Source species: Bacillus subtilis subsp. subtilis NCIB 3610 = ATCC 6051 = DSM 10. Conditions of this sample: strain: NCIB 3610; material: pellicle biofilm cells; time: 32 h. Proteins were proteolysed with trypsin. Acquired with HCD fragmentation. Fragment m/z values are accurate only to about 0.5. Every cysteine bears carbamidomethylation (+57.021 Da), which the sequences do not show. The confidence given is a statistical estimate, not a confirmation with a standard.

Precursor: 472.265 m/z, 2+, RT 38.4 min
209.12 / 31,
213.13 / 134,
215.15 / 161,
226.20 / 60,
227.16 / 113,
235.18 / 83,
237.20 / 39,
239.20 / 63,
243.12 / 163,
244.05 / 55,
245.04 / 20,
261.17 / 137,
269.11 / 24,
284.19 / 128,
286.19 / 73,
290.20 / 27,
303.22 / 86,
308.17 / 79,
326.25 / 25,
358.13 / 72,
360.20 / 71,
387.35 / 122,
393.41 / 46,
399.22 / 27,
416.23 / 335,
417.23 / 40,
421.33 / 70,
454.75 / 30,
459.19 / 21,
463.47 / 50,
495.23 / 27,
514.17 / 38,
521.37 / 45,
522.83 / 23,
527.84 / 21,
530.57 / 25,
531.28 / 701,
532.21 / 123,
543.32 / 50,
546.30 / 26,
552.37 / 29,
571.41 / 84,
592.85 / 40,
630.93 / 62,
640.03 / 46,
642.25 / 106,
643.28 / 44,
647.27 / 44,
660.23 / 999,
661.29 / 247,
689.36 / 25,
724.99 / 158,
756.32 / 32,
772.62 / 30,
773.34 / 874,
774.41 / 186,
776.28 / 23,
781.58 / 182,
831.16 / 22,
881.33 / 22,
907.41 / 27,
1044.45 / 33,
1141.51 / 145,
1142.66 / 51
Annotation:
y_2	303.22
y_3	416.23
y_4	531.28
y_5	660.23
y_6	773.34
y_6++	387.35
b_3	284.19
y_2-NH3	286.19
y_3-NH3	399.22
y_4-NH3	514.17
y_5-H2O	642.25
y_6-NH3	756.32
y_3 iso1	417.23
y_4 iso1	532.21
y_5 iso1	661.29
y_6 iso1	774.41
Peptide call: GLLEDLQR (99%)
PTMs: none
Molecular formula: C40H70N12O14
Calculated mass: 942.5134 Da
Bond coverage: 5 of 7
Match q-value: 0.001
Species: Bacillus subtilis
Stretches of unproven order: G1-L2, Q7-R8